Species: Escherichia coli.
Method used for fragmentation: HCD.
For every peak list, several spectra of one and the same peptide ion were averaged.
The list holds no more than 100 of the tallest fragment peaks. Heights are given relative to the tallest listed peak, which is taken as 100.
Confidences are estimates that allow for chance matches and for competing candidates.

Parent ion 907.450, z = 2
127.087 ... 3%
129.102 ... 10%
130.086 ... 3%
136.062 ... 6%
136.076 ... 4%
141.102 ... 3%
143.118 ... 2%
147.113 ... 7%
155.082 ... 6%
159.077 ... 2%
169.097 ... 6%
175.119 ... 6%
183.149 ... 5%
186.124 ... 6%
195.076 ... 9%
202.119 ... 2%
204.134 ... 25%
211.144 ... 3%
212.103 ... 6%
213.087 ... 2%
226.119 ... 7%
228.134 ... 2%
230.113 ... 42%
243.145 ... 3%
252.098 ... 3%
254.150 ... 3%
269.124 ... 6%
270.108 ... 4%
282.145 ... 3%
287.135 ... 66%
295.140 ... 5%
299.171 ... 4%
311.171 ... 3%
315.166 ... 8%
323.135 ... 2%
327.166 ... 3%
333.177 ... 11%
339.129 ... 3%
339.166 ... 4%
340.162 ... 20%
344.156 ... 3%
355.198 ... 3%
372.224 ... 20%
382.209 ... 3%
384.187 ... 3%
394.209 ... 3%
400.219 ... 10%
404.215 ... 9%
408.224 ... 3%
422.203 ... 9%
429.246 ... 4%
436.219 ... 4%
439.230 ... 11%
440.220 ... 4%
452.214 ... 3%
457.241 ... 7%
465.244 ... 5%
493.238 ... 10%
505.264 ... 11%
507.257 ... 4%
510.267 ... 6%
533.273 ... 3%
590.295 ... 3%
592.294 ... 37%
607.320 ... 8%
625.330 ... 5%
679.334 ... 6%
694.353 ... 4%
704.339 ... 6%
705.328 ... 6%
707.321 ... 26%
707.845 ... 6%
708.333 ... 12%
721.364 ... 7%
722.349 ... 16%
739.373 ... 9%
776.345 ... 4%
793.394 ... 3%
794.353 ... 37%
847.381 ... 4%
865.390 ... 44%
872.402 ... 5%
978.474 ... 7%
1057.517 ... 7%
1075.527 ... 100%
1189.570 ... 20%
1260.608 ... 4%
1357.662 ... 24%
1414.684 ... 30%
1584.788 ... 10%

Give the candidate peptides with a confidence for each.
- TQGLGPANPIASN(deam)STAEGK (99%)

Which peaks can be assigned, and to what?
127.087  int. GP-CO
129.102  y1-H2O
130.086  y1-NH3
141.102  int. PA-CO
147.113  y1
155.082  int. GP
159.077  int. AS
169.097  int. PA
183.149  int. PI-CO
186.124  y2-H2O
202.119  a2
204.134  y2
211.144  int. PI
212.103  b2-H2O
213.087  b2-NH3
226.119  int. GPA
228.134  int. GLG
230.113  b2
269.124  b3-H2O
270.108  b3-NH3
287.135  b3
299.171  int. QGL
315.166  y3-H2O
333.177  y3
340.162  int. GPAN
372.224  a4
382.209  b4-H2O
400.219  b4
404.215  y4
429.246  a5
439.230  b5-H2O
457.241  b5
505.264  y5
592.294  y6
607.320  b7-H2O
625.330  b7
679.334  y14^2
707.321  y7
707.845  y15^2
708.333  y7+i
721.364  b8-H2O
722.349  b8-NH3
739.373  b8
776.345  y8-H2O
794.353  y8
847.381  y9-H2O
865.390  y9
978.474  y10
1057.517  y11-H2O
1075.527  y11
1189.570  y12
1260.608  y13
1357.662  y14
1414.684  y15
1584.788  y17

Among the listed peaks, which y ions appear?
y1, y2, y3, y4, y5, y6, y7, y8, y9, y10, y11, y12, y13, y14, y15 and y17.

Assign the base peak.
The ion y11 accounts for m/z 1075.527: the last 11 residues (PIASNSTAEGK), charge 1+.

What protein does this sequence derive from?
Probable lipoprotein YiaD (yiaD, P37665), residues 188 to 206.

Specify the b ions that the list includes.
b2, b3, b4, b5, b7 and b8.